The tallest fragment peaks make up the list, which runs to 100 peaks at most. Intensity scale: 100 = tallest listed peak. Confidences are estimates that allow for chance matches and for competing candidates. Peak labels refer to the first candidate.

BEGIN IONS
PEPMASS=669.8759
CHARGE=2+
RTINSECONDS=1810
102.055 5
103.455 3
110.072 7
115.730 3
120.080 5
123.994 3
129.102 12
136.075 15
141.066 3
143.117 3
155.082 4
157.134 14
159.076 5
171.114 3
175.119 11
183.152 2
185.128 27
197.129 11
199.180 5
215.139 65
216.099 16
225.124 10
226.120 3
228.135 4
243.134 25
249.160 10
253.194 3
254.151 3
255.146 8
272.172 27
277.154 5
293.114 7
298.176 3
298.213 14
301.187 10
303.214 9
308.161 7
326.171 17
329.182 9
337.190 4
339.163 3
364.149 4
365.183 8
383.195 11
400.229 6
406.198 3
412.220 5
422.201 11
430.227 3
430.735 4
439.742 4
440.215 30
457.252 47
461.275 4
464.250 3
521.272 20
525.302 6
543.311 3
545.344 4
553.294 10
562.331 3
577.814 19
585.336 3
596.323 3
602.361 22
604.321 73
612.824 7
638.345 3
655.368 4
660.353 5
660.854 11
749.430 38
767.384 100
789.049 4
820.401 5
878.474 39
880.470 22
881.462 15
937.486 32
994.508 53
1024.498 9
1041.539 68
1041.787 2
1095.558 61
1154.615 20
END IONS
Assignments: 102.055 (immonium E), 120.080 (immonium F), 136.075 (immonium Y), 157.134 (a2), 175.119 (y1), 185.128 (b2), 298.213 (b3), 303.214 (y2), 406.198 (int(IYE)), 430.735 (y7-H2O^2+), 439.742 (y7^2+), 461.275 (b4), 521.272 (y8^2+), 545.344 (y4), 577.814 (y9^2+), 585.336 (y5-NH3), 602.361 (y5), 749.430 (y6), 878.474 (y7), 1041.539 (y8), 1154.615 (y9)
Best candidate: ALIYEFGLEKR (confidence 99%)
Modified residues: none
Elemental formula: C63H99N15O17
Calculated mass: 1337.7343 Da
Share of listed intensity explained: 29%
Bonds covered: 8 of 10
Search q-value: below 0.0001
Protein match: Sel1 domain protein repeat-containing protein (Amuc_2163, B2UPU2)
Position in protein: 553-563
Order not shown by the fragments: A1-L2, L8-E9
Probably mixed in: ELTGGLYFGQPR (2+, m/z 669.35): 243.134 (b2), 272.172 (y2), 400.229 (y3), 457.252 (y4), 604.321 (y5), 767.384 (y6), 880.470 (y7), 937.486 (y8), 994.508 (y9), 1095.558 (y10)

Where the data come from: Sample: Akkermansia muciniphila ATCC BAA-835. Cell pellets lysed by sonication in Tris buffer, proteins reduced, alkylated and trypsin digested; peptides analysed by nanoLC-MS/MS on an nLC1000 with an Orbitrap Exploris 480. Proteolysis: trypsin. Fragmentation by HCD; spectra measured on Orbitrap Exploris 480.